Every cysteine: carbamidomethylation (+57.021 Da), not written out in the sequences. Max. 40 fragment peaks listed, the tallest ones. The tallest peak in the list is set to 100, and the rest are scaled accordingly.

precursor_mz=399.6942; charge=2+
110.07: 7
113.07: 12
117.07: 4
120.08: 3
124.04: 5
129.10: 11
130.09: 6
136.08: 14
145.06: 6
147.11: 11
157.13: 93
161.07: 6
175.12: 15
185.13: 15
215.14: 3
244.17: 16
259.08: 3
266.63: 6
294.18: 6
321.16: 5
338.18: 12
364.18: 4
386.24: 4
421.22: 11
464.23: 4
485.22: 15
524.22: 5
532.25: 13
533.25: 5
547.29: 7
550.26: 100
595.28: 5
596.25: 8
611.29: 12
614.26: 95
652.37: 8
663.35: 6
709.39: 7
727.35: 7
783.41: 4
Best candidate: AIEM(ox)YR (confidence 0.75) / ALEM(ox)YR (confidence 0.25)
Ion assignments for the first candidate:
136.08  immonium Y
157.13  a2+
175.12  y1+
185.13  b2+
321.16  y2-NH3+
338.18  y2+
364.18  y5++
421.22  y3-CH4SO+
485.22  y3+
550.26  y4-CH4SO+
596.25  y4-H2O+
614.26  y4+
663.35  y5-CH4SO+
727.35  y5+

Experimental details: The sample was taken from Homo sapiens. Proteins were cut into peptides with trypsin. Ion dissociation was performed by HCD.